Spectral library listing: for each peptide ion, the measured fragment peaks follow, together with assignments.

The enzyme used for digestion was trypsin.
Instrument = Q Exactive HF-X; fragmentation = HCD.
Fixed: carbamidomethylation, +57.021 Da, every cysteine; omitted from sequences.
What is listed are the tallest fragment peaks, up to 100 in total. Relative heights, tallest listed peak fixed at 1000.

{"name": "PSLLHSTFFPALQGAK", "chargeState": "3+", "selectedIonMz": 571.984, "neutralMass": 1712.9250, "mz_array": [120.071,120.081,129.102,130.086,136.075,141.102,143.117,147.113,157.097,157.133,159.091,161.238,167.081,169.096,169.133,171.076,171.112,173.092,173.128,173.364,175.118,183.149,185.091,185.128,185.164,197.127,199.180,201.123,211.144,215.138,221.126,228.133,242.149,244.165,245.128,251.151,255.145,260.665,263.138,267.149,268.166,272.170,274.662,275.170,280.162,298.175,304.969,305.007,309.171,313.187,318.179,330.175,342.705,350.690,354.703,359.697,368.698,369.205,386.201,403.230,410.234,411.257,421.256,428.239,433.731,442.239,467.258,501.770,510.301,516.303,517.299,538.294,548.317,587.351,621.334,629.378,630.378,637.328,652.836,667.378,684.402,686.403,694.355,718.387,736.395,757.433,758.444,759.437,809.440,831.463,847.443,856.498,857.508,860.442,865.449,883.463,978.537,1030.535,1079.572], "intensity_array": [63,1000,173,100,213,78,93,170,85,68,77,33,45,102,58,43,92,48,126,36,108,49,68,72,66,46,58,122,55,49,33,51,60,110,38,37,34,42,54,40,157,69,81,108,34,80,58,73,66,35,40,38,351,36,39,277,51,50,82,69,123,52,42,91,51,35,46,56,45,216,71,75,62,157,40,42,47,37,56,48,740,40,50,69,64,209,228,78,38,130,53,108,119,59,101,108,64,51,39], "annotation": ["","imm F","y1-H2O","y1-NH3","","int PA-CO","","y1","a2","int AL-CO","","","b2-H2O","int PA","","","","","","","","","b2","int AL","","","","y2-NH3","","","","","int LQ","","int FP","int LH","","","","","","","b5(2+)","y3","b3-H2O","b3","","","b6-H2O(2+)","int ALQ","b6(2+)","","y7(2+)","","","b7-H2O(2+)","b7(2+)","","y4-NH3","y4","","b4","","","","b8(2+)","int PALQG","","","","","int PALQGA","b5","y6","","","","","","y7-NH3","y7","","","b7-H2O","b7","","","","","y8","","","","","b8-H2O","b8","y9","b9","y10"]}
Match confidence: 0.99